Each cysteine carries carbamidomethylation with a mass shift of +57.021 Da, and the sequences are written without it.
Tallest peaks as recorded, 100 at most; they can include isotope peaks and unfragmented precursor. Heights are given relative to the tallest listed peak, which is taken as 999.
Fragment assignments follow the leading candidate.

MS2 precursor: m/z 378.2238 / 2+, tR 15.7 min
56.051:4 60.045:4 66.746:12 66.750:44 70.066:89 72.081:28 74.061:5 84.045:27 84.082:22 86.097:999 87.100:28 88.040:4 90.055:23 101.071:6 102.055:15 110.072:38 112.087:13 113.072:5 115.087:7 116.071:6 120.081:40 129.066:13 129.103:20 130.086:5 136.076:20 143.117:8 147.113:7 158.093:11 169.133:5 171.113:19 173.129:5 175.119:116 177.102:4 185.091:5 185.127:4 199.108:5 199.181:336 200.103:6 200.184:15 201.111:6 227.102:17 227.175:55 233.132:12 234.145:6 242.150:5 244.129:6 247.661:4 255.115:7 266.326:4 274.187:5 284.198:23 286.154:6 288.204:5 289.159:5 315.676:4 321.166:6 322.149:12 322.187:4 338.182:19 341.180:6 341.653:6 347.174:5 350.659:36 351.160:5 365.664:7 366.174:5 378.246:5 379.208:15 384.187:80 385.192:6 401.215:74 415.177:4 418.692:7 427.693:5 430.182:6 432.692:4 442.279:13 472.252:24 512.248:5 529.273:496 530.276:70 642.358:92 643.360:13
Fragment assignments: y1+ +R = 175.119, y3+ +PE = 401.215, y4+ +A = 472.252, y5+ +G = 529.273, y6+ +L = 642.358, b2+ +LL = 227.175, b3+ +G = 284.198, y1-NH3+ = 158.093, y2-H2O+ = 286.154, y3-NH3+ = 384.187, y5-NH3+ = 512.248, a2+ = 199.181, int(GA-CO) = 101.071, int(GA) = 129.066, int(LG-CO) = 143.117, int(LG) = 171.113, int(PE-CO) = 199.108, int(PE) = 227.102, int(LGA) = 242.150, imm(P) = 70.066, imm(E-H2O) = 84.045, imm(L/I) = 86.097, imm(E) = 102.055, imm(R-NH3) = 112.087, imm(L/I) 13C = 87.100, a2+ 13C = 200.184, y3-NH3+ 13C = 385.192, y5+ 13C = 530.276, y6+ 13C = 643.360
Proposed sequence: LLGAPER
Posterior probability: 0.99
Elemental formula: C33H58N10O10
Theoretical neutral mass: 754.4337 Da
Precursor error: -0.9 ppm
Share of listed intensity explained: 83%
Backbone bonds with an ion: 5 of 6
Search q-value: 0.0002
Observed mass: 754.433 Da

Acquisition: Species of origin: Myxococcus xanthus DK 1622. Recorded for this sample: strain: DK1622 derivative. Protease used: trypsin. For these measurements the instrument was Q Exactive.